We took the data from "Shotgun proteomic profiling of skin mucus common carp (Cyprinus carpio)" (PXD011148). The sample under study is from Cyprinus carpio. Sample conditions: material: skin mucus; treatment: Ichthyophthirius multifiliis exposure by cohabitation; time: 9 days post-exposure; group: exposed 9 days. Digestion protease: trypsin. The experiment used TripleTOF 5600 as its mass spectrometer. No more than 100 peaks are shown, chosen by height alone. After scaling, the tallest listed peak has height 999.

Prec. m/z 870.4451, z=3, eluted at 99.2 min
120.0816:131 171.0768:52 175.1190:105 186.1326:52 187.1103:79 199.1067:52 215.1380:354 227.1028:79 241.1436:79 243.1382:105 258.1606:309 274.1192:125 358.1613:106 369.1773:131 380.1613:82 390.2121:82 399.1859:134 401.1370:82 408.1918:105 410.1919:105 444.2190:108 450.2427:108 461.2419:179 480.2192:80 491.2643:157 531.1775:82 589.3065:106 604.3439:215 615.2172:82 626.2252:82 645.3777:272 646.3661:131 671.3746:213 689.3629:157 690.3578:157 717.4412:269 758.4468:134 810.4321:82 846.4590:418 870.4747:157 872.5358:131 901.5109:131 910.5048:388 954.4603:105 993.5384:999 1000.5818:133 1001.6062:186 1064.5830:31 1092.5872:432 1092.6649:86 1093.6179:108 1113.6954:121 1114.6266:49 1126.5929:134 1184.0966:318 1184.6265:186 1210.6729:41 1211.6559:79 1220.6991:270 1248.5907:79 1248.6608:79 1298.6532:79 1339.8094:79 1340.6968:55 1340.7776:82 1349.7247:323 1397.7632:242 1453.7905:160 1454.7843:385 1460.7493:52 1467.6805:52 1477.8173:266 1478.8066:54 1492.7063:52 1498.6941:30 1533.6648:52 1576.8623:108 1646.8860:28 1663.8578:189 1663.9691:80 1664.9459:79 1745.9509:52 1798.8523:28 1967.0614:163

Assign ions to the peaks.
120.0816: immonium F
175.1190: y1
215.1380: a2
243.1382: b2
258.1606: y2-H2O
358.1613: b3
390.2121: y3
491.2643: y4
604.3439: y5
846.4590: y7
901.5109: y16-H2O^2+
910.5048: y16^2+
993.5384: y8
1092.5872: y9
1126.5929: y20^2+
1184.0966: y21^2+
1220.6991: y10
1349.7247: y11
1460.7493: y12-NH3
1477.8173: y12
1576.8623: y13
1646.8860: y14-NH3
1745.9509: y15-NH3
1967.0614: y17

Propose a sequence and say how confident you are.
  IEDGNNFGVSVQEKVFELLTNTR: secure

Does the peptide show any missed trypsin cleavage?
Missed sites: 1, after K14.

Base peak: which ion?
The m/z 993.5384 peak is y8, meaning the last 8 residues (FELLTNTR), charge 1+.